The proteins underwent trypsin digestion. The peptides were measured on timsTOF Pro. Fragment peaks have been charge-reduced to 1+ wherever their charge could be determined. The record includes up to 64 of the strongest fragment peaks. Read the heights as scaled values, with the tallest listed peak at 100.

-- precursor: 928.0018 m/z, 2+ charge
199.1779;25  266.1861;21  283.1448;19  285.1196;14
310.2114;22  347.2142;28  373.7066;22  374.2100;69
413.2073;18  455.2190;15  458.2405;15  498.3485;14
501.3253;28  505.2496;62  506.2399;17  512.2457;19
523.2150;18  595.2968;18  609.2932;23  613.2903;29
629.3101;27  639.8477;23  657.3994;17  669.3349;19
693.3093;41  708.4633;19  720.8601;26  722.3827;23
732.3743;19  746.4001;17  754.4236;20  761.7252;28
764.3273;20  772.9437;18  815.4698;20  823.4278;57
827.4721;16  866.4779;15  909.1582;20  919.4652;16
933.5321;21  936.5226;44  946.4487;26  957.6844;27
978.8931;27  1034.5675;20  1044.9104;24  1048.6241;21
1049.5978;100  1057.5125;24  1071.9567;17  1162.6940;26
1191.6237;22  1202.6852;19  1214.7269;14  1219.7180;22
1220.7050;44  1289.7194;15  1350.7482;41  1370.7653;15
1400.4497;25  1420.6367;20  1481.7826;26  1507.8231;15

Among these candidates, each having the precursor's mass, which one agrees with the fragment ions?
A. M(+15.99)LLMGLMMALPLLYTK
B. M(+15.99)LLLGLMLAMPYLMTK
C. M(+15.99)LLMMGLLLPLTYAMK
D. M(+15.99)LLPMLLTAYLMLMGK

Final answer: C, M(+15.99)LLMMGLLLPLTYAMK.

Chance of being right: 0.99
Labelled peaks: b(3)-CH4SO at 310.2114 | b(3) at 374.2100 | b(4) at 505.2496 | y(4) at 512.2457 | y(5)-H2O at 595.2968 | y(5) at 613.2903 | b(6)-CH4SO at 629.3101 | b(6) at 693.3093 | y(7) at 823.4278 | b(8) at 919.4652 | y(8) at 936.5226 | y(9) at 1049.5978 | y(10) at 1162.6940 | y(11)-NH3 at 1202.6852 | y(11) at 1219.7180 | y(12) at 1350.7482 | y(13) at 1481.7826